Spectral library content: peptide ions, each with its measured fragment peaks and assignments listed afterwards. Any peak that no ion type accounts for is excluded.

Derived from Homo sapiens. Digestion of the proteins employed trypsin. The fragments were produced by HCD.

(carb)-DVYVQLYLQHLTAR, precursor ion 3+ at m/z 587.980
131.04 = 9.4 = a1+
136.08 = 100.0 = imm(Y)
159.04 = 11.3 = b1+
175.12 = 36.5 = y1+
214.15 = 12.1 = QL-CO internal
228.13 = 29.4 = VQ internal
230.11 = 10.9 = a2+
235.14 = 44.5 = VY-CO internal
242.15 = 21.6 = QL internal
249.16 = 12.6 = LY-CO internal
258.11 = 58.1 = b2+
263.14 = 21.5 = VY internal
277.15 = 8.9 = LY internal
299.17 = 9.6 = y5++
341.22 = 13.3 = VQL internal
347.20 = 19.3 = y3+
354.69 = 9.6 = y6-NH3++
391.19 = 20.8 = YVQ internal
405.21 = 8.9 = QLY internal
419.75 = 12.0 = y7++
421.17 = 24.3 = b3+
460.29 = 23.7 = y4+
501.28 = 22.2 = y8++
520.23 = 9.0 = b4+
557.82 = 20.0 = y9++
597.35 = 47.8 = y5+
612.85 = 29.8 = y10-H2O++
613.34 = 49.5 = y10-NH3++
621.85 = 9.9 = y10++
725.40 = 47.7 = y6+
752.91 = 10.2 = y12++
838.48 = 45.7 = y7+
1001.55 = 59.9 = y8+
1114.63 = 37.3 = y9+
1242.69 = 10.2 = y10+
Estimated confidence: 0.99